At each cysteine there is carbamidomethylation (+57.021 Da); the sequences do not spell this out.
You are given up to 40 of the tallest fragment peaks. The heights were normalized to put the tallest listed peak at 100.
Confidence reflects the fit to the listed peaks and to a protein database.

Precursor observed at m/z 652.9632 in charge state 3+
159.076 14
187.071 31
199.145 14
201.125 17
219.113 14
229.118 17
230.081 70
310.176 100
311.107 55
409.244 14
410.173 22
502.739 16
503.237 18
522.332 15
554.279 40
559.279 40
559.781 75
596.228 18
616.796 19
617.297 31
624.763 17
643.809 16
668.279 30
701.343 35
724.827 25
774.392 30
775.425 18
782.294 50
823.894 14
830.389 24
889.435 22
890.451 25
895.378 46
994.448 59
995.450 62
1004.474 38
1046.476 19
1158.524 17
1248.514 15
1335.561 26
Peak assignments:
- 554.28: y5
- 701.34: y6 +F
- 830.39: y7 +E
- 1046.48: y9 +SE
- 1248.51: y11 +SD
- 624.76: y11++
- 1335.56: y12 +S
- 668.28: y12++
- 724.83: y13++ +L
- 823.89: y15++ +VV
- 311.11: b2 +YM(+15.99)
- 410.17: b3 +V
Top hit: YM(+15.99)VVLSSDSEEFGGHQR, probability 0.99
Mods: oxidation on M2
Theoretical neutral mass: 1955.8683 Da
Error: -0.3 ppm
Bond coverage: 9 of 16
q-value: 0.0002
Order not shown by the fragments: Y1-M2, S7-D8, S9-E10, G13-R17

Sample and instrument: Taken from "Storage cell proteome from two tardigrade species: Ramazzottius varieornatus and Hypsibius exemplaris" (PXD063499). The study covers Ramazzottius varieornatus and Hypsibius exemplaris. Storage cells from 100 starved adults per replicate isolated in HBSS, filtered (35 µm), processed with iST kit (lysis, trypsin digestion); nanoLC C18 120 min gradient, Orbitrap Exploris 480 with FAIMS (CV -45/-60), DDA HCD. The protease here was trypsin. Tandem mass spectra were obtained on Orbitrap Exploris 480 by means of HCD fragmentation.